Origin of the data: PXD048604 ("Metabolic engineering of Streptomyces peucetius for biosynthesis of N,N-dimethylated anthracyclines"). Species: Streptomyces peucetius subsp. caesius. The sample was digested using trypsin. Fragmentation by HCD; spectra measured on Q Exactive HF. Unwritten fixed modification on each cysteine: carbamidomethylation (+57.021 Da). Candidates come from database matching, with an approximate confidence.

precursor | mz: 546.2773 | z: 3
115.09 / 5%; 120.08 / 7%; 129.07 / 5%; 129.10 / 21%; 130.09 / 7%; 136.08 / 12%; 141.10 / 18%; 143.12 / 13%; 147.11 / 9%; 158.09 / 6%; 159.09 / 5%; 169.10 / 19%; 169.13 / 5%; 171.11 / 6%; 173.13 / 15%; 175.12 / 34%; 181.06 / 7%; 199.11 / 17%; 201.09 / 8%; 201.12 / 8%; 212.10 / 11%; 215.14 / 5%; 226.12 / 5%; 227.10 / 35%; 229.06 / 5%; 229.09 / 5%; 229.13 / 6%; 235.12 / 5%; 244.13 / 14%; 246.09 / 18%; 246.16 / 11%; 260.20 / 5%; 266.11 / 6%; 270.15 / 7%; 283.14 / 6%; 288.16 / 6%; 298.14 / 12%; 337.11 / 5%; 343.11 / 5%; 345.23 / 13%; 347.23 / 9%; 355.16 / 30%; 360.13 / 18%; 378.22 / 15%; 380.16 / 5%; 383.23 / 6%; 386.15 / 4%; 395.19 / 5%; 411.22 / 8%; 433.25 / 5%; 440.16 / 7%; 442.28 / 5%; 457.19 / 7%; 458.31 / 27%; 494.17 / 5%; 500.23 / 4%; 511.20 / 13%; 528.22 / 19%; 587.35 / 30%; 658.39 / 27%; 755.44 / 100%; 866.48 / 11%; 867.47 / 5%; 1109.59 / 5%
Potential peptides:
#1 MNNPAPEQPAELVAR, 0.99
Modified residues: none; Molecular formula: C69H113N21O23S; Monoisotopic mass: 1635.8039 Da; Precursor mass error: +3.8 ppm; Matched intensity: 75%; Backbone bonds with an ion: 11 of 14
Interpreted peaks: y7 755.44, int. PE 227.10, y1 175.12, y5 587.35, int. PEQ 355.16, y4 458.31, y6 658.39, b5 528.22, int. PA 169.10, b2 246.09, b3 360.13, int. PA-CO 141.10, int. PE-CO 199.11, y7(2+) 378.22, int. VA-CO 143.12, y3 345.23, b5-NH3 511.20, int. APE 298.14, y8-NH3 866.48, int. NP 212.10, y2 246.16, int. PAEL 411.22, int. AE 201.09, b4 457.19, b4-NH3 440.16, y1-NH3 158.09, int. NPA 283.14, int. VA 171.11, y2-NH3 229.13, int. NN 229.09, b2-NH3 229.06, y8-H2O(2+) 433.25, y10 1109.59, int. PAPE 395.19, int. QP 226.12, b3-NH3 343.11, a5 500.23